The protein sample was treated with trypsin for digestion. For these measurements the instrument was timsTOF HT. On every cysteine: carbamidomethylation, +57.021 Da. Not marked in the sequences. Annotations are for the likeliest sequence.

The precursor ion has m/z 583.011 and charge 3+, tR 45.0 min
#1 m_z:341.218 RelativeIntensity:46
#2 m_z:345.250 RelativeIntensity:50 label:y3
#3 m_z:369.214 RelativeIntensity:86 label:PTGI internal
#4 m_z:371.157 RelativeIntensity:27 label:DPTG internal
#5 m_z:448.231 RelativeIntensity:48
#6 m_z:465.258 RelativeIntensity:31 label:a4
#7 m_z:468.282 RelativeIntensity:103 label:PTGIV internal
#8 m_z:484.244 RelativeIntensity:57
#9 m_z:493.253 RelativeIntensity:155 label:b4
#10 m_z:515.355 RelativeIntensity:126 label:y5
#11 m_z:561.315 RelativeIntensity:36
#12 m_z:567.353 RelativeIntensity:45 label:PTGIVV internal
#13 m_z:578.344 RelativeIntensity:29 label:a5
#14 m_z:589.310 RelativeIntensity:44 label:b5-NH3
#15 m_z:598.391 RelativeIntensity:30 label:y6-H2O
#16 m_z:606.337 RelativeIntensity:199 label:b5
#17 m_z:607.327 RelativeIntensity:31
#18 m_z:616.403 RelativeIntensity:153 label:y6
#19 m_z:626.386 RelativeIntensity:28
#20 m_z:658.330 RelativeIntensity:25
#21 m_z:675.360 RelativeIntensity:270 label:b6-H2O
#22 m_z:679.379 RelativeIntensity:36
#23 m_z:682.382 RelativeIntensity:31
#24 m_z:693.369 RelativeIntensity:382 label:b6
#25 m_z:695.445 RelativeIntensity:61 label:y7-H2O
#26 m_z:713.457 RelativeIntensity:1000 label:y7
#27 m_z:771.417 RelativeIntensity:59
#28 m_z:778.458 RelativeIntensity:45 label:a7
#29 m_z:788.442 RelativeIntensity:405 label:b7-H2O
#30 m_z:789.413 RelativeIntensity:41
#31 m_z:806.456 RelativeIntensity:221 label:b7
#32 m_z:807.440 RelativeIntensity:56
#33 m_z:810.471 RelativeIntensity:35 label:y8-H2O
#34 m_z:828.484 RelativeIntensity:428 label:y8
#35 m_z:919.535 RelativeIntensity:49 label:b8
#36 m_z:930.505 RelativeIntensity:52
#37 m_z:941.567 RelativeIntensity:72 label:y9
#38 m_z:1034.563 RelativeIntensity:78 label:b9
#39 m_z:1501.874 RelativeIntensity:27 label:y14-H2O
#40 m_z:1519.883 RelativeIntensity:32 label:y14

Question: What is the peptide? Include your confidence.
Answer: NIQHISIIDPTGIVVK - fairly confident; alternatively NIQHLSIIDPTGIVVK - doubtful
Leucine and isoleucine cannot be told apart here.

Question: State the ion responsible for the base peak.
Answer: m/z 713.457: y7, the last 7 residues (PTGIVVK), charge 1+.

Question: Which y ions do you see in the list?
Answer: y3, y5, y6, y7, y8, y9 and y14.

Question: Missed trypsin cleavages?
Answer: Zero.